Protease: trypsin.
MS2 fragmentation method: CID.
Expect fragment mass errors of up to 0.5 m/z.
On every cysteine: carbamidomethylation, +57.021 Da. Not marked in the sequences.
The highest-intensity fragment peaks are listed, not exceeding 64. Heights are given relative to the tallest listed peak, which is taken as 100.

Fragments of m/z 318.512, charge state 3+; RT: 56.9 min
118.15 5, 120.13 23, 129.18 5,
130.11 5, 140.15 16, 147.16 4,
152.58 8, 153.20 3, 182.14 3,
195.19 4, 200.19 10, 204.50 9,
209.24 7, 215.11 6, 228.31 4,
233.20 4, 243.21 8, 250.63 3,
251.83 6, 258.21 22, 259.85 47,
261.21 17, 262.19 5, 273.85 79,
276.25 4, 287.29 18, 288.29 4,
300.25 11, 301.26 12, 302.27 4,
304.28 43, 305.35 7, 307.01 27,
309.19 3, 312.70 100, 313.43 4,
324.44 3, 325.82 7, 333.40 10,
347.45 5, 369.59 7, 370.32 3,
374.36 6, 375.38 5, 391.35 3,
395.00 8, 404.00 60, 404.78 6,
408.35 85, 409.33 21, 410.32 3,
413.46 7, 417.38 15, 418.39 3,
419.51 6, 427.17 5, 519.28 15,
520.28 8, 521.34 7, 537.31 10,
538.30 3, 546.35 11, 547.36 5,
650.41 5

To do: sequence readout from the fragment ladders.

Precursor: m/z 318.512; charge: 3+; neutral mass: 952.514 Da.

y ions read from the C-terminal end; the starting point is water plus a proton (19.018):
y1 147.16: +128.14 = K/Q
y2 261.21: +114.05 = N
y3 408.35: +147.14 = F
y4 537.31: +128.96 = E
y5 650.41: +113.10 = L/I
Delta (MH+ - last y): 303.11 = possibly F + R, or M(+15.99) + R

b series, reading in from the N-terminus, initial value a proton (1.007):
b2 304.28: +303.27 = possibly F + R, or M(+15.99) + R
b3 417.38: +113.10 = L/I
b4 546.35: +128.97 = E
From the last b ion to the whole peptide (MH+ - H2O): 389.16 = unidentified residues

So far the sequence reads {303.27}LEFN(K/Q), with masses in place of the unread parts. L stands for leucine or isoleucine, which have the same mass.

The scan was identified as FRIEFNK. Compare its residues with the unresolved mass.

The gap of 303.27 is FR, calculated 303.170.
Its calculated mass is 952.513 Da, and the precursor gives 952.514.

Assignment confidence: confident, 98%
Fragment assignments: F immonium (120.13); y1-H2O (129.18); y1-NH3 (130.11); y1 (147.16); y2-H2O (243.21); y2 (261.21); b4++ (273.85); a2 (276.25); b2-NH3 (287.29); b2 (304.28); precursor-H2O+++ (312.70); y5++ (325.82); y6++ (404.00); y3 (408.35); y3 isotope (409.33); b3 (417.38); b3 isotope (418.39); y4-H2O (519.28); y4 (537.31); y4 isotope (538.30); b4 (546.35); b4 isotope (547.36); y5 (650.41)